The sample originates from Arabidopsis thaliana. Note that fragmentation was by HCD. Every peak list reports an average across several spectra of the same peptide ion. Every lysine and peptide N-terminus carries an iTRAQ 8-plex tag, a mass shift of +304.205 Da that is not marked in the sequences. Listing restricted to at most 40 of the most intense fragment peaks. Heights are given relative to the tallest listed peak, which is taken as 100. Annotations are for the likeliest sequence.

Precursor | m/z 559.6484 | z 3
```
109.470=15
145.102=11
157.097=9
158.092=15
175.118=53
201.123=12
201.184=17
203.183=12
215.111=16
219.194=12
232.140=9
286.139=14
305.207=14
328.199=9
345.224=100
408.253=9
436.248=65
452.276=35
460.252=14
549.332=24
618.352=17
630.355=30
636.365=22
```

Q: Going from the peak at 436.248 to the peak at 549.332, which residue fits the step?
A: The observed gap, 113.084, agrees with the residue mass of leucine or isoleucine (L/I), 113.084.

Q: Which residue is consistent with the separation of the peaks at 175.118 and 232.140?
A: The gap amounts to 57.022; the matching residue is glycine (G) at residue mass 57.021.

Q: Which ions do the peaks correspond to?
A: 158.092 [y1-NH3], 175.118 [y1], 201.123 [internal-IS], 215.111 [y2-NH3], 232.140 [y2], 286.139 [internal-AVD], 305.207 [tag ion], 328.199 [y3-NH3], 345.224 [y3], 408.253 [a1], 436.248 [b1], 460.252 [y4], 549.332 [b2], 618.352 [b3-H2O], 630.355 [y6], 636.365 [b3]

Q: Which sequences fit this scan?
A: MISPSNIAVDIGR
Confidence in the match: very high
Close rivals: none

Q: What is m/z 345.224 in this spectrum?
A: The signal at m/z 345.224 is annotated y3: the last 3 residues (IGR), charge 1+.

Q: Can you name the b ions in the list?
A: b1, b2 and b3.